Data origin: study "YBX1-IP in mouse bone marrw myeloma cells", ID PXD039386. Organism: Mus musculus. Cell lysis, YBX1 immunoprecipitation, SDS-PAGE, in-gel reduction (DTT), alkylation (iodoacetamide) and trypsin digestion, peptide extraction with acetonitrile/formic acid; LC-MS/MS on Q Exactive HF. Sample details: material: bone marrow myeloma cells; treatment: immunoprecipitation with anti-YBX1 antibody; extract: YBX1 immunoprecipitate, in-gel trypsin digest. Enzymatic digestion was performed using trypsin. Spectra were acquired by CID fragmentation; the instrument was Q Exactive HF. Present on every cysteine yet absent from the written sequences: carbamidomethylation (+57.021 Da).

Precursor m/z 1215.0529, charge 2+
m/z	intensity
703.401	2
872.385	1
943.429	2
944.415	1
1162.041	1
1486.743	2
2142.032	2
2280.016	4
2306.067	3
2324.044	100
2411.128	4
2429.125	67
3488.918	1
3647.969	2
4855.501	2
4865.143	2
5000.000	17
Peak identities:
703.401  y6
872.385  b10
943.429  b11
2429.125  parent
Candidate sequences:
* AAGSAQGSNQAPN(+0.98)SPSEGNSLLDQK | 20%
* AAGSAQGSNQAPNSPSEGN(+0.98)SLLDQK | 20%
* AAGSAQGSNQAPNSPSEGNSLLDQK picked at isotope +1 | 15%
Observed mass: 2428.091 Da